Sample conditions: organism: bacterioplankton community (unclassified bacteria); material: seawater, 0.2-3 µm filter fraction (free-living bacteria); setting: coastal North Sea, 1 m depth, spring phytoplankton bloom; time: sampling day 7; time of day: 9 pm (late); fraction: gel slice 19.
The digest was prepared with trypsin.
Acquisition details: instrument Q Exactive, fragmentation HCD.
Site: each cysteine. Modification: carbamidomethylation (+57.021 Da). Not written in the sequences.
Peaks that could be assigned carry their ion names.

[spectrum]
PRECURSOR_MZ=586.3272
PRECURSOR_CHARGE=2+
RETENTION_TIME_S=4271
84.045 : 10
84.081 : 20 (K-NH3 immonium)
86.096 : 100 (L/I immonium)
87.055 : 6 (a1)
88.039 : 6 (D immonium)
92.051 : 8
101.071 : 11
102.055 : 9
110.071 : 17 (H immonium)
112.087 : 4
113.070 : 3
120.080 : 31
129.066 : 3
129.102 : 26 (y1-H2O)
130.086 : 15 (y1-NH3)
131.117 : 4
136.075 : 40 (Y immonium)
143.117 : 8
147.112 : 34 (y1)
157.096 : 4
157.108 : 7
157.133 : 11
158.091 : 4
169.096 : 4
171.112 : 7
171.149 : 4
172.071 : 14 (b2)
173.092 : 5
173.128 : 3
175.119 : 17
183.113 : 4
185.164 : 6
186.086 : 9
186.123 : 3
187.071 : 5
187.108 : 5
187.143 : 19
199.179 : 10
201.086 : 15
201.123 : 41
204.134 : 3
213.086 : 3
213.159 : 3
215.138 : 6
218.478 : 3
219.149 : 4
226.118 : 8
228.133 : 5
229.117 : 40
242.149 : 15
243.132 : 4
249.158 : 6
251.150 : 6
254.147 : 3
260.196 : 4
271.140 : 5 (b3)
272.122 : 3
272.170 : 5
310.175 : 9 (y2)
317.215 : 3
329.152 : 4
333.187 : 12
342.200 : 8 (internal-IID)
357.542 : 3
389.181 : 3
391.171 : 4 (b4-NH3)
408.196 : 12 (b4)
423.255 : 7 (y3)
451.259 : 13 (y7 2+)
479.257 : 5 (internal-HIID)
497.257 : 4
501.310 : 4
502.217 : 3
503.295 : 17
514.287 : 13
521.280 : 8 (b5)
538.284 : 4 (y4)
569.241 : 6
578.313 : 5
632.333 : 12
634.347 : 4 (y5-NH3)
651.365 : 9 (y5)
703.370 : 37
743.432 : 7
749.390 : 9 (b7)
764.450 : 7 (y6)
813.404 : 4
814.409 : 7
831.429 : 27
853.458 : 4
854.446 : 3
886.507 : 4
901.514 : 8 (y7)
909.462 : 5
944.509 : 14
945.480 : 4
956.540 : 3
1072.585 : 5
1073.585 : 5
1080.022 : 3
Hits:
  NGVHIIDLYK (99%)
Formula: C54H86N14O15 | Precursor error: +0.1 ppm | Share of listed intensity explained: 39% | Backbone bonds with an ion: 8 of 9 | Precursor neutral mass: 1170.640 Da | Order taken from the database: N1-G2